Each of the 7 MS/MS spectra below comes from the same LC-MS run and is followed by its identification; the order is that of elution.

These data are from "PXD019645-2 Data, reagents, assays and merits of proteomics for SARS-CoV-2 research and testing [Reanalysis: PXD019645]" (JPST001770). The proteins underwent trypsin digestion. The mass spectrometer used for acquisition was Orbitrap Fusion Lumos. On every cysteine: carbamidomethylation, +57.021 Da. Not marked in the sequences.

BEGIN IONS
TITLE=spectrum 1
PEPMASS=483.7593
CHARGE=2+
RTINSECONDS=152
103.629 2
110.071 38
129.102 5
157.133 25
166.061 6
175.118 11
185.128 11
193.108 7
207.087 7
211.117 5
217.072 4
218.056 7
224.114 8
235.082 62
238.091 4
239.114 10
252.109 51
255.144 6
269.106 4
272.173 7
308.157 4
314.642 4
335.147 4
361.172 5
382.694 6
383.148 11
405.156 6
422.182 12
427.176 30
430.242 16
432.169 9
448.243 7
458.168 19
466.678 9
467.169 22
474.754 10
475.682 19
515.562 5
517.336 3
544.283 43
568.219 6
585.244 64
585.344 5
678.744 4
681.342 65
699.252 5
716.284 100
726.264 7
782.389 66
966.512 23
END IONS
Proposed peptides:
#1 ALTHNGTPR 0.99
Molecular formula: C40H67N15O13; Monoisotopic mass: 965.5043 Da; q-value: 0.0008; Measured neutral mass: 965.504 Da
Fragment assignments: 175.118 y1, 272.173 y2, 430.242 y4, 544.283 y5, 681.342 y6, 782.389 y7, 448.243 y8++, 185.128 b2, 255.144 y2-NH3, 382.694 y7-H2O++, 157.133 a2, 474.754 parent-H2O++, 966.512 parent, 110.071 imm(H)

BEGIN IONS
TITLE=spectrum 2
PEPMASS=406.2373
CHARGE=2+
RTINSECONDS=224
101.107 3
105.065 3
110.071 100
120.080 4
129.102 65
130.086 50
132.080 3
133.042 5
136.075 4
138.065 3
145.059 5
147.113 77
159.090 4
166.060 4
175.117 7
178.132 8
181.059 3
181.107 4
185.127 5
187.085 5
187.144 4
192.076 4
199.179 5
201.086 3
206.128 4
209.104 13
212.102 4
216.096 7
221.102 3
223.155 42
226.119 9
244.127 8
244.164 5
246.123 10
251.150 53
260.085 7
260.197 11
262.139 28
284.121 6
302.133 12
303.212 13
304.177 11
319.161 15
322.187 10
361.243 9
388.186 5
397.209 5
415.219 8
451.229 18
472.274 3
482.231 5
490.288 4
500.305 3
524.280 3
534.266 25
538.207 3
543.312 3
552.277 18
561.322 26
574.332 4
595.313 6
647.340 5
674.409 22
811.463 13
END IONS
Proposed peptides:
#1 HLAETLK 0.99
Molecular formula: C36H62N10O11; Monoisotopic mass: 810.4600 Da; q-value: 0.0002; Measured neutral mass: 810.460 Da
Fragment assignments: 147.113 y1, 260.197 y2, 361.243 y3, 490.288 y4, 561.322 y5, 674.409 y6, 251.150 b2, 322.187 b3, 451.229 b4, 226.119 b4++, 552.277 b5, 129.102 y1-H2O, 130.086 y1-NH3, 472.274 y4-H2O, 543.312 y5-H2O, 304.177 b3-H2O, 534.266 b5-H2O, 647.340 b6-H2O, 223.155 a2, 524.280 a5, 811.463 parent, 185.127 LA internal, 201.086 AE internal, 284.121 AET-H2O internal, 302.133 AET internal, 415.219 LAET internal, 101.107 imm(K), 110.071 imm(H)

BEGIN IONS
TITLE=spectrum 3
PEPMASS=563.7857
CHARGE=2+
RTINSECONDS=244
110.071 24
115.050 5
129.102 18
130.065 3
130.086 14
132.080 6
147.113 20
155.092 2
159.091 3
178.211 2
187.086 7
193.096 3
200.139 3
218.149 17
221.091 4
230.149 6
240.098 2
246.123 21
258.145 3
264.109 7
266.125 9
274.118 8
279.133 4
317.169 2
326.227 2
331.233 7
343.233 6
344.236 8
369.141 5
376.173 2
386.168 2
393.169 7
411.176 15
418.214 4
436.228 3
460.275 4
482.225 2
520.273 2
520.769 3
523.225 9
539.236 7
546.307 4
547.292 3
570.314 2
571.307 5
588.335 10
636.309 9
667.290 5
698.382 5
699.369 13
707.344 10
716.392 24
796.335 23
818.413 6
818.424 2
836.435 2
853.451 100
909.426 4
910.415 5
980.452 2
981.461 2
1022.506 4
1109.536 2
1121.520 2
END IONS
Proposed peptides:
#1 SWHQQELAK 0.99
Molecular formula: C50H75N15O15; Monoisotopic mass: 1125.5567 Da; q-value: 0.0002; Measured neutral mass: 1125.557 Da
Fragment assignments: 147.113 y1, 218.149 y2, 331.233 y3, 460.275 y4, 588.335 y5, 716.392 y6, 853.451 y7, 520.273 y8++, 274.118 b2, 411.176 b3, 539.236 b4, 667.290 b5, 796.335 b6, 909.426 b7, 980.452 b8, 129.102 y1-H2O, 130.086 y1-NH3, 200.139 y2-H2O, 571.307 y5-NH3, 698.382 y6-H2O, 699.369 y6-NH3, 1022.506 y8-NH3, 393.169 b3-H2O, 246.123 a2, 266.125 HQ internal, 386.168 QQE internal, 523.225 HQQE internal, 110.071 imm(H), 159.091 imm(W), 981.461 b8 iso1

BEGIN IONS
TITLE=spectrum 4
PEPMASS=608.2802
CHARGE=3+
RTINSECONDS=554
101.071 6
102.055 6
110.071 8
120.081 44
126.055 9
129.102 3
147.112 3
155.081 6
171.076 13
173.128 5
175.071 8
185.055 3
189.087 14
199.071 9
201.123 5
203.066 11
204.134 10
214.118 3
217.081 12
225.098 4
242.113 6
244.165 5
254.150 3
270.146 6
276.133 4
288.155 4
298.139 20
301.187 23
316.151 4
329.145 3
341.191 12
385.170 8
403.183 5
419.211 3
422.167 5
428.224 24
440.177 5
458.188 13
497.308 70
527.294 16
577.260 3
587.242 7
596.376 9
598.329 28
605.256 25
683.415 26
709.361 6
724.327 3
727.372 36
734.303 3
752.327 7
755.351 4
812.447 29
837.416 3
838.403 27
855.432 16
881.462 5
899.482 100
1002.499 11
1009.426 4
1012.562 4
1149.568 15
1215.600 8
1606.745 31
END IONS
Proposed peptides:
#1 ESPGSSEFFQEAVSHGK 0.99
Molecular formula: C79H115N21O29; Monoisotopic mass: 1821.8170 Da; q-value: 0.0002; Measured neutral mass: 1821.819 Da
Fragment assignments: 147.112 y1, 204.134 y2, 341.191 y3, 428.224 y4, 527.294 y5, 598.329 y6, 727.372 y7, 855.432 y8, 1002.499 y9, 1149.568 y10, 755.351 y14++, 1606.745 y15, 217.081 b2, 458.188 b5, 129.102 y1-H2O, 709.361 y7-H2O, 837.416 y8-H2O, 838.403 y8-NH3, 419.211 y8-H2O++, 199.071 b2-H2O, 440.177 b5-H2O, 102.055 a1, 189.087 a2, 155.081 PG internal, 175.071 SS internal, 225.098 SH internal, 242.113 SPG internal, 276.133 FQ internal, 329.145 QEA internal, 605.256 PGSSEF internal, 101.071 imm(Q), 110.071 imm(H), 120.081 imm(F)

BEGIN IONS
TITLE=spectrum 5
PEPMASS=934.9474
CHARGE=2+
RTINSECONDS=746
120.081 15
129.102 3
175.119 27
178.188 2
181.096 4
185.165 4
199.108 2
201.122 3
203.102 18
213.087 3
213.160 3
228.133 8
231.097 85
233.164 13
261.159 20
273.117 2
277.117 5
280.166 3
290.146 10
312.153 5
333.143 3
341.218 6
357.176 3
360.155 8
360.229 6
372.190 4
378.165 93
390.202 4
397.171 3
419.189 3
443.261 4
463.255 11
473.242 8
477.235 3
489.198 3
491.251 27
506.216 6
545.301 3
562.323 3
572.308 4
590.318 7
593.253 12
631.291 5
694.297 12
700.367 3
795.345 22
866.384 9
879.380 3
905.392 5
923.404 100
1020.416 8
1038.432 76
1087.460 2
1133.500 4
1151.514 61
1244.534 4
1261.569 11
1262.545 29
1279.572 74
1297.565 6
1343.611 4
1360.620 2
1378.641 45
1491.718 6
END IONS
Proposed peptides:
#1 TEFLVQLDGATTSSEDR 0.99
Molecular formula: C78H125N21O32; Monoisotopic mass: 1867.8800 Da; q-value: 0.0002; Measured neutral mass: 1867.880 Da
Fragment assignments: 175.119 y1, 290.146 y2, 419.189 y3, 506.216 y4, 593.253 y5, 694.297 y6, 795.345 y7, 866.384 y8, 923.404 y9, 1038.432 y10, 1151.514 y11, 1279.572 y12, 1378.641 y13, 1491.718 y14, 231.097 b2, 378.165 b3, 491.251 b4, 590.318 b5, 273.117 y2-NH3, 489.198 y4-NH3, 905.392 y9-H2O, 1020.416 y10-H2O, 1133.500 y11-H2O, 1261.569 y12-H2O, 1262.545 y12-NH3, 631.291 y12-H2O++, 1360.620 y13-H2O, 213.087 b2-H2O, 360.155 b3-H2O, 473.242 b4-H2O, 572.308 b5-H2O, 700.367 b6-H2O, 203.102 a2, 463.255 a4, 562.323 a5, 185.165 LV-CO internal, 213.160 LV internal, 228.133 VQ internal, 233.164 FL-CO internal, 261.159 FL internal, 277.117 EF internal, 341.218 LVQ internal, 357.176 QLD internal, 360.229 FLV internal, 372.190 EFL-H2O internal, 390.202 EFL internal, 120.081 imm(F)

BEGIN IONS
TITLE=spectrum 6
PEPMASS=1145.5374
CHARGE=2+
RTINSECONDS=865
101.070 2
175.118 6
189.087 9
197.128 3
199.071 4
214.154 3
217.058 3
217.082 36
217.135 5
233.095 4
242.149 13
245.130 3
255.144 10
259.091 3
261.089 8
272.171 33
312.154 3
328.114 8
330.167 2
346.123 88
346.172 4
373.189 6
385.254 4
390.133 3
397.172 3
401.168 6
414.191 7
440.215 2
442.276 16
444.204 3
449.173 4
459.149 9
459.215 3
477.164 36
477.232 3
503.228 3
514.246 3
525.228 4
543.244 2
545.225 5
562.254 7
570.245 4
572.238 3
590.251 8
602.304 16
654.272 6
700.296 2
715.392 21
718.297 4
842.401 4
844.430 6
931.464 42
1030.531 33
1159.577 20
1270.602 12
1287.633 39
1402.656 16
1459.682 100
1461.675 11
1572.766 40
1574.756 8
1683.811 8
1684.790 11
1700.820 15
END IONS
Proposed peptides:
#1 SEEMIQLGDQEVSELCGLPR 0.99
Molecular formula: C94H156N26O36S2; Monoisotopic mass: 2289.0617 Da; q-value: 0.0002; Measured neutral mass: 2289.060 Da
Fragment assignments: 175.118 y1, 272.171 y2, 385.254 y3, 442.276 y4, 602.304 y5, 715.392 y6, 844.430 y7, 931.464 y8, 1030.531 y9, 1159.577 y10, 1287.633 y11, 1402.656 y12, 1459.682 y13, 1572.766 y14, 1700.820 y15, 217.082 b2, 346.123 b3, 477.164 b4, 590.251 b5, 255.144 y2-NH3, 1270.602 y11-NH3, 842.401 y15-NH3++, 199.071 b2-H2O, 328.114 b3-H2O, 459.149 b4-H2O, 572.238 b5-H2O, 700.296 b6-H2O, 189.087 a2, 562.254 a5, 214.154 IQ-CO internal, 217.135 MI-CO internal, 233.095 EM-CO internal, 242.149 IQ internal, 245.130 MI internal, 259.091 EE internal, 261.089 EM internal, 312.154 SEL-H2O internal, 330.167 SEL internal, 373.189 MIQ internal, 390.133 EEM internal, 101.070 imm(Q)

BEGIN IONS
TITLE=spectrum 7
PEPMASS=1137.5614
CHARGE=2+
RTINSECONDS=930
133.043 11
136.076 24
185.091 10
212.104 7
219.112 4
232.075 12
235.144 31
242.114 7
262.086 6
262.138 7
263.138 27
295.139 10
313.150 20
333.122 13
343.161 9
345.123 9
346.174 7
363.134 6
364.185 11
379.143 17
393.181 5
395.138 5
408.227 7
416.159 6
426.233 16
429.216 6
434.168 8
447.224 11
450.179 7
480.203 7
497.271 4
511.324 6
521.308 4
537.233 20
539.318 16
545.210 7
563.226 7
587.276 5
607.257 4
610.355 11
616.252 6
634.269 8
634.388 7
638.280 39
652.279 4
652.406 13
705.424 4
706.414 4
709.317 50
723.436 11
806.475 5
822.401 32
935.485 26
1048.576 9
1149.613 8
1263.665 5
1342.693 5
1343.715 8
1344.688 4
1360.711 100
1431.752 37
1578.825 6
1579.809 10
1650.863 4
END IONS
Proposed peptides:
#1 YVTTCAFAPNTLLLATGSMDK 0.99
Molecular formula: C100H160N24O32S2; Monoisotopic mass: 2273.1072 Da; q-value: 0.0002; Measured neutral mass: 2273.108 Da
Fragment assignments: 262.138 y2, 393.181 y3, 537.233 y5, 638.280 y6, 709.317 y7, 822.401 y8, 935.485 y9, 1048.576 y10, 1149.613 y11, 1263.665 y12, 1360.711 y13, 1431.752 y14, 1578.825 y15, 263.138 b2, 364.185 b3, 1342.693 y13-H2O, 346.174 b3-H2O, 447.224 b4-H2O, 607.257 b5-H2O, 235.144 a2, 212.104 PN internal, 219.112 AF internal, 232.075 CA internal, 262.086 TC internal, 295.139 PNT-H2O internal, 313.150 PNT internal, 333.122 TCA internal, 345.123 TTC-H2O internal, 363.134 TTC internal, 379.143 CAF internal, 426.233 PNTL internal, 434.168 TTCA internal, 450.179 CAFA internal, 539.318 PNTLL internal, 652.406 PNTLLL internal, 133.043 imm(C(cam)), 136.076 imm(Y)